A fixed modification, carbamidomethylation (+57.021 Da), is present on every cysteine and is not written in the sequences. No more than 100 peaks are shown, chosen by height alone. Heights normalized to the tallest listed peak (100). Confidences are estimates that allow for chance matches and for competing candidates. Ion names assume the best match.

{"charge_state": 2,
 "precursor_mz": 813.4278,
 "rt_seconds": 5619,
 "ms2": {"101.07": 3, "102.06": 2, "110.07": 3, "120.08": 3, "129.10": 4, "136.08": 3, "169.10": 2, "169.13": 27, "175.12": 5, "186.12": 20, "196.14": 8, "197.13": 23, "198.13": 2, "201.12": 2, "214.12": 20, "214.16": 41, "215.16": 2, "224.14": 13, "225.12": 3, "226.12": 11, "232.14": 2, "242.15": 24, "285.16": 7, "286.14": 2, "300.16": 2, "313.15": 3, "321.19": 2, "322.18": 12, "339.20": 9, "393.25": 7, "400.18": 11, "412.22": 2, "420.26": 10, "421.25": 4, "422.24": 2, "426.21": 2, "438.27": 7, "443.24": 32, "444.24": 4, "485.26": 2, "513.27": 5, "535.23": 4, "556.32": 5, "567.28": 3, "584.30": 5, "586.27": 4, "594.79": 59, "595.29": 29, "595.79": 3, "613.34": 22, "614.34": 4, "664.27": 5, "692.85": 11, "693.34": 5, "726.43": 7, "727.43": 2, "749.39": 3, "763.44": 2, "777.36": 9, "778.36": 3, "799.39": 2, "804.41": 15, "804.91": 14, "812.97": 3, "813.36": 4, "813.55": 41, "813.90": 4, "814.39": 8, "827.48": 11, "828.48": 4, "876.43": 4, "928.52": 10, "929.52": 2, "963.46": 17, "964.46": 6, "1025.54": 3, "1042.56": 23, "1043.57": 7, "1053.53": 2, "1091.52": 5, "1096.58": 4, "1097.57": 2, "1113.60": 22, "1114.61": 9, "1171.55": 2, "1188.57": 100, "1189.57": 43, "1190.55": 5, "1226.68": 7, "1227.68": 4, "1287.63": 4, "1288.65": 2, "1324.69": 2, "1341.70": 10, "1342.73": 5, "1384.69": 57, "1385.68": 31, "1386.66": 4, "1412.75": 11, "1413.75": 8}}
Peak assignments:
175.12 y1 +R
232.14 y2 +G
443.24 y4 +PN
556.32 y5 +L
613.34 y6 +G
726.43 y7 +I
827.48 y8 +T
928.52 y9 +T
1042.56 y10 +N
1113.60 y11 +A
1226.68 y12 +L
1341.70 y13 +D
1412.75 y14 +A
214.12 b2 +NV
285.16 b3 +A
400.18 b4 +D
513.27 b5 +L
584.30 b6 +A
799.39 b8 +NT
426.21 y4-17
1025.54 y10-17
1096.58 y11-17
1324.69 y13-17
567.28 b6-17
1053.53 b11-17
186.12 a2
286.14 VAD internal
300.16 ADL internal
444.24 y4 isotope
614.34 y6 isotope
727.43 y7 isotope
828.48 y8 isotope
929.52 y9 isotope
1043.57 y10 isotope
1114.61 y11 isotope
1227.68 y12 isotope
1413.75 y14 isotope
Match: NVADLANTTIGLPNGR
Certainty: good, 90%
Modified residues: none | Formula: C68H116N22O24 | Bond coverage: 13 of 15 | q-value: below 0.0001
Probable co-eluting peptide: QLPVPQSVLECAER, charge 2, m/z 813.42; its peaks: b2 242.15, b3 339.20, b4 438.27, y4 535.23, y6 777.36, y7 876.43, y8 963.46, y10 1188.57, y11 1287.63, y12 1384.69

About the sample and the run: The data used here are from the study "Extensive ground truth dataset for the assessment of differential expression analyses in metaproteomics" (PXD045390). The protease here was trypsin. Precursors were fragmented using HCD; instrument: Orbitrap Exploris 480.